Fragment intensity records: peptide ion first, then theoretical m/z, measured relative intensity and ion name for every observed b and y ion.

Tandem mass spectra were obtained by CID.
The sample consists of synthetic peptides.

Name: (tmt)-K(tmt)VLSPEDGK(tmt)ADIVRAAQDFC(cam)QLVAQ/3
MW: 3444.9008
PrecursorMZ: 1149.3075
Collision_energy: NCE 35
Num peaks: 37
587.428 10 b1
614.371 10 b7²⁺
686.497 6 b2
799.581 13 b3
821.511 10 b9²⁺
857.029 10 b10²⁺
865.424 6 y7
886.613 10 b4
914.543 97 b11²⁺
971.085 13 b12²⁺
980.451 6 y8
983.665 6 b5
1020.619 10 b13²⁺
1081.583 6 y17²⁺
1098.670 16 b14²⁺
1108.509 10 y9
1110.094 97 y18²⁺
1112.708 23 b6
1134.188 6 b15²⁺
1167.607 3 y19²⁺
1169.707 10 b16²⁺
1227.735 100 b7
1233.736 13 b17²⁺
1250.583 3 y11
1280.655 10 y21²⁺
1291.250 74 b18²⁺
1364.784 10 b19²⁺
1380.713 3 y23²⁺
1406.685 6 y12
1430.247 10 y24²⁺
1444.799 3 b20²⁺
1508.828 13 b21²⁺
1565.370 13 b22²⁺
1614.905 6 b23²⁺
1618.837 19 y14
1650.423 6 b24²⁺
1828.078 3 b11

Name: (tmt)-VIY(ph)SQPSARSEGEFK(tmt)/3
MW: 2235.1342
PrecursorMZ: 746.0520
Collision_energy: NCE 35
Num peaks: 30
329.239 28 b1
376.276 20 y1
442.323 16 b2
463.245 3 y6²⁺
523.344 33 y2
541.296 14 y7²⁺
576.814 24 y8²⁺
620.330 9 y9²⁺
652.387 8 y3
656.337 41 b9²⁺
668.857 100 y10²⁺
685.352 19 b3
699.853 9 b10²⁺
709.408 82 y4
732.886 15 y11²⁺
764.374 19 b11²⁺
772.384 7 b4
776.402 19 y12²⁺
792.885 5 b12²⁺
838.451 10 y5
857.406 33 b13²⁺
897.917 12 y13²⁺
900.443 56 b5
925.483 34 y6
930.940 10 b14²⁺
954.459 65 y14²⁺
997.496 4 b6
1084.528 2 b7
1155.565 2 b8
1336.706 6 y10

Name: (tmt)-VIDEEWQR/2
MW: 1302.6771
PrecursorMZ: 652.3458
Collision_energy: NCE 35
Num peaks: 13
303.178 2 y2
329.239 25 b1
442.323 10 b2
489.257 39 y3
557.350 100 b3
618.299 27 y4
686.392 25 b4
747.342 86 y5
815.435 57 b5
862.369 12 y6
975.453 33 y7
1001.514 12 b6
1129.573 14 b7

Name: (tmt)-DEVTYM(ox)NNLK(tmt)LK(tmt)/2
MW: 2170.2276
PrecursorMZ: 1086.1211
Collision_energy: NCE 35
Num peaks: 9
376.276 33 y1
474.240 67 b2
489.360 33 y2
573.308 33 b3
674.356 33 b4
837.419 33 b5
846.618 67 y3
914.026 100 y11²⁺
1187.788 33 y6

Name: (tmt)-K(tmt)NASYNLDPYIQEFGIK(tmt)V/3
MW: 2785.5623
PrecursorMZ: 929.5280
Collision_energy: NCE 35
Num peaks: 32
386.758 1 b3²⁺
430.274 1 b4²⁺
475.344 9 y2
511.805 2 b5²⁺
568.827 14 b6²⁺
587.428 2 b1
588.428 4 y3
625.369 8 b7²⁺
645.450 15 y4
682.882 100 b8²⁺
711.913 8 y10²⁺
731.409 6 b9²⁺
772.508 1 b3
792.518 18 y5
812.940 24 b10²⁺
859.540 1 b4
869.482 20 b11²⁺
933.512 4 b12²⁺
998.033 23 b13²⁺
1022.604 2 b5
1049.619 18 y7
1071.567 15 b14²⁺
1100.578 9 y17²⁺
1136.646 2 b6
1156.620 8 b16²⁺
1162.703 6 y8
1249.730 4 b7
1325.767 2 y9
1364.757 20 b8
1422.819 27 y10
1537.846 3 y11
1737.958 1 b11

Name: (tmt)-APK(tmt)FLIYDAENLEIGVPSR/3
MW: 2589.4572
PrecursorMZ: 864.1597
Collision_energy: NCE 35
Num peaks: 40
301.207 7 b1
359.204 23 y3
378.263 4 b3²⁺
451.797 15 b4²⁺
458.272 6 y4
508.339 34 b5²⁺
515.294 21 y5
564.881 33 b6²⁺
628.378 30 y6
646.413 18 b7²⁺
703.926 100 b8²⁺
739.445 17 b9²⁺
755.518 1 b3
757.420 19 y7
803.966 41 b10²⁺
844.946 2 y15²⁺
870.504 8 y8
902.586 2 b4
917.529 34 b12²⁺
918.481 8 y16²⁺
982.051 67 b13²⁺
984.547 17 y9
1015.670 4 b5
1038.593 29 b14²⁺
1067.103 40 b15²⁺
1097.109 2 y17²⁺
1113.590 12 y10
1116.638 48 b16²⁺
1128.755 6 b6
1145.636 40 y18²⁺
1184.627 39 y11
1208.680 5 b18²⁺
1291.818 2 b7
1299.654 12 y12
1406.845 2 b8
1462.717 17 y13
1575.801 5 y14
1606.925 1 b10
1688.885 1 y15
1835.954 1 y16

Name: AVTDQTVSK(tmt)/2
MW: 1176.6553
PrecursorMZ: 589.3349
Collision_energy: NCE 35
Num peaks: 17
272.160 2 b3
376.276 36 y1
387.187 5 b4
396.245 1 y5²⁺
453.758 2 y6²⁺
463.308 100 y2
504.282 19 y7²⁺
515.246 10 b5
553.816 4 y8²⁺
562.376 41 y3
616.294 16 b6
663.424 19 y4
715.362 36 b7
791.482 5 y5
802.394 10 b8
906.509 4 y6
1007.557 2 y7

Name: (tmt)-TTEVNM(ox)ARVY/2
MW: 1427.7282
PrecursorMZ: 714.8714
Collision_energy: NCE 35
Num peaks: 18
281.150 4 y2
331.218 16 b1
432.266 10 b2
437.251 6 y3
508.288 11 y4
549.766 3 y9²⁺
561.308 59 b3
574.800 100 b8²⁺
624.334 46 b9²⁺
655.323 5 y5
660.377 55 b4
769.366 11 y6
774.419 23 b5
868.435 32 y7
921.455 10 b6
992.492 11 b7
997.477 8 y8
1098.525 22 y9

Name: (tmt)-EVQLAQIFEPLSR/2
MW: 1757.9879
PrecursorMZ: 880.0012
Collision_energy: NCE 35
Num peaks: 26
359.213 49 b1
375.235 2 y3
431.245 3 y7²⁺
458.281 31 b2
472.288 100 y4
586.340 71 b3
587.335 16 y10²⁺
601.330 26 y5
651.364 6 y11²⁺
699.424 57 b4
700.898 14 y12²⁺
748.399 32 y6
770.461 38 b5
861.483 55 y7
898.520 59 b6
989.541 20 y8
1011.604 47 b7
1060.579 59 y9
1158.672 22 b8
1173.663 44 y10
1287.715 79 b9
1301.721 38 y11
1384.767 2 b10
1400.790 37 y12
1497.851 3 b11
1584.883 5 b12

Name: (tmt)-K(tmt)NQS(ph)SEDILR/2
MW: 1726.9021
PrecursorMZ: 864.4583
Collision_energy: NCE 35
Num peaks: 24
288.203 8 y2
401.287 100 y3
450.197 2 y7²⁺
516.314 39 y4
542.284 3 b5²⁺
571.248 5 y9²⁺
587.428 45 b1
606.805 8 b6²⁺
645.357 13 y5
664.318 19 b7²⁺
701.471 36 b2
720.860 8 b8²⁺
732.389 89 y6
777.402 37 b9²⁺
829.530 57 b3
899.387 28 y7
996.528 3 b4
1027.446 4 y8
1083.560 5 b5
1141.489 32 y9
1212.603 25 b6
1327.630 67 b7
1440.714 12 b8
1553.798 20 b9